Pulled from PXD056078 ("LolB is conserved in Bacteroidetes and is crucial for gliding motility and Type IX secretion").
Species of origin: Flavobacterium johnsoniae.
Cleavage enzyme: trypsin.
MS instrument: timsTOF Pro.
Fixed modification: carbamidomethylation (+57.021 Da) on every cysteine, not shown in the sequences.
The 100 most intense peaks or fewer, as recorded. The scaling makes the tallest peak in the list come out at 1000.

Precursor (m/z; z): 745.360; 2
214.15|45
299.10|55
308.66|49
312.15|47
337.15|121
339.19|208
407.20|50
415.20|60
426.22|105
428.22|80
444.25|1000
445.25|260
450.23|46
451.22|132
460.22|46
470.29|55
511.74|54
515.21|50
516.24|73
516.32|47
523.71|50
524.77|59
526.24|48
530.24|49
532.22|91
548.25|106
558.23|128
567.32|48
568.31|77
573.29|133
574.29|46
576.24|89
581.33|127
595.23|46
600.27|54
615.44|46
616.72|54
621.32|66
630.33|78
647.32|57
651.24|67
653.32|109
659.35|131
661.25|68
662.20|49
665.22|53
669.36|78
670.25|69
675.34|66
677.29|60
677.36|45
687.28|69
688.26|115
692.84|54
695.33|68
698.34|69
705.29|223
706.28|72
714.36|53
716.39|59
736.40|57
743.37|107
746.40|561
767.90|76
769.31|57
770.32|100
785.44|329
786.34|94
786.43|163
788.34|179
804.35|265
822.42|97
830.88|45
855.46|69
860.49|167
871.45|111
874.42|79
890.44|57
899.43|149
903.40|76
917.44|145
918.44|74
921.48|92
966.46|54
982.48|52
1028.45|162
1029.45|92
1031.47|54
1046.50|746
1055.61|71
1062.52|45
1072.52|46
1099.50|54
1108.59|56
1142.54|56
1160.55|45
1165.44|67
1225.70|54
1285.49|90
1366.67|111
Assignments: 444.25 -> y4, 785.44 -> y7, 804.35 -> b7, 445.25 -> y4 13C, 705.29 -> b6, 1028.45 -> b9-H2O, 899.43 -> b8-H2O, 917.44 -> b8, 573.29 -> y5, 558.23 -> b5-H2O, 688.26 -> b6-NH3, 1366.67 -> b12-H2O, 548.25 -> a5, 786.34 -> b7-H2O, 1029.45 -> b9-H2O 13C, 576.24 -> b5, 918.44 -> b8 13C, 516.24 -> TWEV internal, 706.28 -> b6 13C, 687.28 -> b6-H2O, 677.29 -> a6, 415.20 -> WEV internal
Putative peptide: SSNTWEVLEPQLS
How sure: good, 90%
Monoisotopic mass: 1488.7096 Da; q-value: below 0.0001; Protein match: Beta-ketoacyl-[acyl-carrier-protein] synthase III (fabH, A5FEX0); Protein positions: 336-348; Observed mass: 1488.705 Da; Order not shown by the fragments: S1-W5, P10-S13